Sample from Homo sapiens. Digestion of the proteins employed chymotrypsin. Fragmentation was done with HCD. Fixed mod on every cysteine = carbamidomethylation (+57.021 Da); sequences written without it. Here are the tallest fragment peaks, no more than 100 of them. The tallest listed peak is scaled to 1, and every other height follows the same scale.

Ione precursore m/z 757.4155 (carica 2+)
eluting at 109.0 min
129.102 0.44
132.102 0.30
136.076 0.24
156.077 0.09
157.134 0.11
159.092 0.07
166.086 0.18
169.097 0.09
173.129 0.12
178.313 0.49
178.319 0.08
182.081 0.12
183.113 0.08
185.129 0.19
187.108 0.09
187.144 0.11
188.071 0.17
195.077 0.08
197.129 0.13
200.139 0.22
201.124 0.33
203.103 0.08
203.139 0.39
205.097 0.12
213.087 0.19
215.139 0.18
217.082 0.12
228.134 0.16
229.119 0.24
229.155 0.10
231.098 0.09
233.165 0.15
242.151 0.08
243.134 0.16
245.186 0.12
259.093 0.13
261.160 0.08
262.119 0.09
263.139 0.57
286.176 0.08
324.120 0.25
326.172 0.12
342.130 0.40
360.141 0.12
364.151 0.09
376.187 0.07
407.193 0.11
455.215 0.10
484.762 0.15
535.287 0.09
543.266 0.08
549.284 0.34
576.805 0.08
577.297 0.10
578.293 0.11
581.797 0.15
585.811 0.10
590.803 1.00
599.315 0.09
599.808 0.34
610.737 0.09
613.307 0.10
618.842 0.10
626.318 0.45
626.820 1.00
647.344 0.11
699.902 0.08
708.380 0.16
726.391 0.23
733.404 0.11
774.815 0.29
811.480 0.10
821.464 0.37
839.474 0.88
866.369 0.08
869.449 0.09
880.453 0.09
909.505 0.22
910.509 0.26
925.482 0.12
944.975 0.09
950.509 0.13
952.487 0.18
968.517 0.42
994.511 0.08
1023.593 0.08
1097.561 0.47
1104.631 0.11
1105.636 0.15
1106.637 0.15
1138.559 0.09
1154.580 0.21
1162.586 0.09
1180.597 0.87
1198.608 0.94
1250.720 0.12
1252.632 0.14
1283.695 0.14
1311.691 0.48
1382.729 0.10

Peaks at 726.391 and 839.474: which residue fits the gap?
That is a gap of 113.083, so it matches leucine or isoleucine (L/I) (residue mass 113.084).

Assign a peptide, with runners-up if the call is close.
EVNNRIIEETLAL
Conf.: 0.99
Other contenders: n/a

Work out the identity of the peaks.
mz,ion
132.102,y1+
185.129,y2-H2O+
187.144,internal TL-CO
197.129,internal TL-H2O
201.124,a2+
203.103,internal ET-CO
203.139,y2+
213.087,internal ET-H2O
215.139,internal TL
229.119,b2+
231.098,internal ET
243.134,internal IE
259.093,internal EE
286.176,internal TLA
342.130,internal EET-H2O
360.141,internal EET
484.762,b8++
549.284,b9++
590.803,b10-H2O++
599.808,b10++
613.307,b5+
647.344,b11-H2O++
708.380,b6-H2O+
726.391,b6+
811.480,a7+
821.464,b7-H2O+
839.474,b7+
950.509,b8-H2O+
968.517,b8+
1097.561,b9+
1180.597,b10-H2O+
1198.608,b10+
1283.695,a11+
1311.691,b11+
1382.729,b12+

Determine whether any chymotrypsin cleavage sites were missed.
1: after L11.

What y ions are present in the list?
y1 and y2.